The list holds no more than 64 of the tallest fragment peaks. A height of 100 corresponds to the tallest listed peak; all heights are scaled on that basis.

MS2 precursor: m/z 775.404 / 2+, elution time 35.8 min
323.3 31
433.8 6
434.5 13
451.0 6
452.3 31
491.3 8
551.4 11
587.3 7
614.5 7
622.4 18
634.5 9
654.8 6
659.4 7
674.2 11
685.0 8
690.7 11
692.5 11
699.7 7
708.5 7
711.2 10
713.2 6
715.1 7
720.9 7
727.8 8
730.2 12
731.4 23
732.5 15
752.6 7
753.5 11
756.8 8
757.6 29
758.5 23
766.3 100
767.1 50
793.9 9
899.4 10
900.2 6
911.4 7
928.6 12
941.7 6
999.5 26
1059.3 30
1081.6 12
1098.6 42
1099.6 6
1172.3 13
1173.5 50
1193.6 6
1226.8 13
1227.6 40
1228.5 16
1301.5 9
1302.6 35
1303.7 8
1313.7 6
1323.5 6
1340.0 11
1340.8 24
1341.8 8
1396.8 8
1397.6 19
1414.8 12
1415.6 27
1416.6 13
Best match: K(+6)LENC(cam)NYAVELGK(+6) 65%; K(+6)IENC(cam)NYAVELGK(+6) 35%
Mass alone cannot separate the I and L versions.
Precursor neutral mass: 1548.793 Da
Fragment annotation (first sequence): 323.3 y3+, 452.3 y4+, 491.3 b4+, 551.4 y5+, 587.3 y10++, 622.4 y6+, 708.5 y12++, 766.3 precursor-H2O++, 899.4 y8+, 900.2 y8+ iso1, 911.4 b7-NH3+, 928.6 b7+, 999.5 b8+, 1059.3 y9+, 1081.6 b9-NH3+, 1098.6 b9+, 1099.6 b9+ iso1, 1173.5 y10+, 1227.6 b10+, 1228.5 b10+ iso1, 1302.6 y11+, 1303.7 y11+ iso1, 1323.5 b11-NH3+, 1340.8 b11+, 1341.8 b11+ iso1, 1397.6 b12+, 1415.6 y12+, 1416.6 y12+ iso1

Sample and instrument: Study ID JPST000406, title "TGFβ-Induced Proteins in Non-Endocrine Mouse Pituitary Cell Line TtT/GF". The biological source of the sample is Mus musculus. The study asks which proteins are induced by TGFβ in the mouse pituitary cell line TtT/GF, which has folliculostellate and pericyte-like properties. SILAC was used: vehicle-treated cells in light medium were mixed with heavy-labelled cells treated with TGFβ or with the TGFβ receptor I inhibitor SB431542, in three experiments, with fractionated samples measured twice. Sample details: strain: TtT/GF; material: cultured cells; silac mix: vehicle (light) and TGFβ (heavy); fraction: fraction 10. The protein sample was treated with trypsin for digestion. Run on LTQ Orbitrap. Expect fragment mass errors of up to 0.5 m/z.